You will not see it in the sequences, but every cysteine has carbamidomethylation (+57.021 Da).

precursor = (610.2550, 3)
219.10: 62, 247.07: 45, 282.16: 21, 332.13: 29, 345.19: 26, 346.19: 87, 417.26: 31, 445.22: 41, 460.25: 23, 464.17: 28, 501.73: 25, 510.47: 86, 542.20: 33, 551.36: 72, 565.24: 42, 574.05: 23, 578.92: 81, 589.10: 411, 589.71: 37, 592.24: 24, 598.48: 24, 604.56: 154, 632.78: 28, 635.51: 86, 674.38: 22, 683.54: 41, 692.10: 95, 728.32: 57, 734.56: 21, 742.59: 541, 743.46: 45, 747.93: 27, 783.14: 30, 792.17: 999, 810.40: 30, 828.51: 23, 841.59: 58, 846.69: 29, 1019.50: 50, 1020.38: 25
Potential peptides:
1) M(ox)KDDSFFDVYTECR (good, 85%)
Modified residues: oxidation on M1 | Theoretical neutral mass: 1827.7444 Da | Share of listed intensity explained: 16% | Backbone bonds with an ion: 6 of 13 | Protein: Tryptophanase (tnaA, Q8XB34) | Location: 282-295 | Protein's organism: Escherichia coli | Measured neutral mass: 1827.743 Da | Specificity: one end was not made by the enzyme | Residues the ladder does not order: K2-D8, C13-R14
Peak annotations:
* 604.56 = p-H2O+++
* 551.36 = b(9)++
* 841.59 = y(13)++
* 728.32 = y(5)+
* 565.24 = y(4)+
* 683.54 = b(11)++
* 810.40 = y(6)-NH3+
* 464.17 = y(3)+
* 632.78 = b(10)++
* 747.93 = b(12)++
* 501.73 = b(8)++

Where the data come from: The biological source of the sample is Escherichia coli. Conditions of this sample: method: C18 nanoLC, Orbitrap Fusion Lumos, positive mode, DDA CID. Peptides were produced with trypsin as the protease. These are CID spectra. Expect fragment mass errors of up to 0.5 m/z.